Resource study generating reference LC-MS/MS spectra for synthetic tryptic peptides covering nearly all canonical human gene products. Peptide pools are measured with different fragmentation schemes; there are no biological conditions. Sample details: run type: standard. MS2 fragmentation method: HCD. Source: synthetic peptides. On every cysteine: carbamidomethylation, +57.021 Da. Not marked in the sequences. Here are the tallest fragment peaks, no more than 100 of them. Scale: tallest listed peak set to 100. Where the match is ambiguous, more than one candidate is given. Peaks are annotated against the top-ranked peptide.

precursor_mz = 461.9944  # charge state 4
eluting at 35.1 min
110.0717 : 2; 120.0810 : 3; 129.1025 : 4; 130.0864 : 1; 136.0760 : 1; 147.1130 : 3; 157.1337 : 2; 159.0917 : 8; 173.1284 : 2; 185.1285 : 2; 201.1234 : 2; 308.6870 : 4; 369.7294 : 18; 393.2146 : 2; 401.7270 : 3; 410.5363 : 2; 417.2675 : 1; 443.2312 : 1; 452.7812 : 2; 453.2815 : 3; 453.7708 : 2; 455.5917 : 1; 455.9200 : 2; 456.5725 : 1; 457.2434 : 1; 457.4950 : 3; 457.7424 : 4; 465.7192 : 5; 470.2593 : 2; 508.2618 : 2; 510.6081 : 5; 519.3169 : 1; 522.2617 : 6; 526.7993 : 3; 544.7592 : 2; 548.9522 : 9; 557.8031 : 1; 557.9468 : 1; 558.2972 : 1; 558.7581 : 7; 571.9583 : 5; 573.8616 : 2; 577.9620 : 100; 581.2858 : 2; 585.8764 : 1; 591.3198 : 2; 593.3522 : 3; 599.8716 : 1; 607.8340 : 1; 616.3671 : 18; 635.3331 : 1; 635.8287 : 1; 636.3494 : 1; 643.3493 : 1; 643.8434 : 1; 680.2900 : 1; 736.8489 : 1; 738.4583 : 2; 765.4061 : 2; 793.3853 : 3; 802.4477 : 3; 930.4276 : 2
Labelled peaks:
147.1130 → y1
519.3169 → y5
616.3671 → y6
308.6870 → y6^2
802.4477 → y7
401.7270 → y7^2
470.2593 → y8^2
526.7993 → y9^2
591.3198 → y10^2
765.4061 → y13^2
510.6081 → y13^3
548.9522 → y14^3
577.9620 → y15^3
201.1234 → b2
522.2617 → b9^2
410.5363 → b10^3
129.1025 → y1-H2O
130.0864 → y1-NH3
393.2146 → y7-NH3^2
173.1284 → a2
457.4950 → parent-H2O^4
457.7424 → parent-NH3^4
157.1337 → internal AL-CO
185.1285 → internal AL
110.0717 → Imm-H
136.0760 → Imm-Y
159.0917 → Imm-W
Possible sequences:
* ISDGYKEIHWPSTALK [confident, 99%]
Modifications: none
Formula: C85H129N21O25
Explained intensity: 69%
Bond coverage: 10 of 15
Neutral mass: 1843.948 Da